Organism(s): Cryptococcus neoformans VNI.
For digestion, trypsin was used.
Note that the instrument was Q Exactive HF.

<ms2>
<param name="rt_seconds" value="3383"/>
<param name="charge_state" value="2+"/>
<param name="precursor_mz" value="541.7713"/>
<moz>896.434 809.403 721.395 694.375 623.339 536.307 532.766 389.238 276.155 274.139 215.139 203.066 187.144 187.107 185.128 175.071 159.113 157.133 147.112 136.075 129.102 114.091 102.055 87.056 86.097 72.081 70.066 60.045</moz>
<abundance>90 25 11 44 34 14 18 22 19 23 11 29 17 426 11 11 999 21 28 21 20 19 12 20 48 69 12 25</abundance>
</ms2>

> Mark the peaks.
y1	147.112
y2	276.155
y3	389.238
y4	536.307
y5	623.339
y6	694.375
y7	809.403
y8	896.434
b2	187.107
b3	274.139
y1-18	129.102
a1	60.045
a2	159.113
precursor-18^2+	532.766
int(SD-28)	175.071
int(SD)	203.066
immonium V	72.081
immonium L/I	86.097
immonium E	102.055

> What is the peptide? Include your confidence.
- SVSDASFLEK - secure

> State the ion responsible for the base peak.
At m/z 159.113: a2, corresponding to the first 2 residues (SV), charge 1+, minus CO.

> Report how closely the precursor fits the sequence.
Calc. m/z 541.7719, error -1.0 ppm.

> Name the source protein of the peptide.
NAD-specific glutamate dehydrogenase (CNAG_00879, J9VU39), residues 229 to 238.